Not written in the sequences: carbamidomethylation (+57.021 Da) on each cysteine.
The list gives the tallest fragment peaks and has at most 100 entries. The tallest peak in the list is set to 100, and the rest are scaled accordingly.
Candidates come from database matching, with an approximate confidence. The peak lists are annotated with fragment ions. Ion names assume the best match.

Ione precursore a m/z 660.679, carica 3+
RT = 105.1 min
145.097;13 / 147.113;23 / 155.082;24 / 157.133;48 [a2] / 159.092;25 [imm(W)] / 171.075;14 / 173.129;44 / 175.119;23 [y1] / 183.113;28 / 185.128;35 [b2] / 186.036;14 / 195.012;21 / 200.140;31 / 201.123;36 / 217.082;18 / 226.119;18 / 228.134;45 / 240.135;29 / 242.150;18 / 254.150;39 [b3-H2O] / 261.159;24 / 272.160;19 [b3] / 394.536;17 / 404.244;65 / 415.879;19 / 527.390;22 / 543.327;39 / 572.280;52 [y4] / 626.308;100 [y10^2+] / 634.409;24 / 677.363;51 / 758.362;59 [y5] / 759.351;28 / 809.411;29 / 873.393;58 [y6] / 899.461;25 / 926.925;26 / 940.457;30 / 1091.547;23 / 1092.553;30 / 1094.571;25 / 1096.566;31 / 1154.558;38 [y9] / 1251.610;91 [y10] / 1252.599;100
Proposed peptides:
* LASLSEKPPAIDWAYYR, 0.99
PTMs: none
Elemental formula: C93H138N22O26
Monoisotopic mass: 1979.0153 Da
Explained intensity: 37%
Organism: Mus musculus
Stretches of unproven order: L1-A2, L4-K7, P9-I11, A14-Y16

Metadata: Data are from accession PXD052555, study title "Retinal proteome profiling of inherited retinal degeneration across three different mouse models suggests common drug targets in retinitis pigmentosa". Organism of origin: Mus musculus. Conditions of this sample: material: retina; genotype: Pde6b rd10 homozygous; health: retinitis pigmentosa model; time: postnatal day 38; setting: dark rearing to postnatal day 28, then cyclic light rearing for 9 days; sex: female. The digest was prepared with trypsin. Instrument and fragmentation method: Q Exactive, HCD.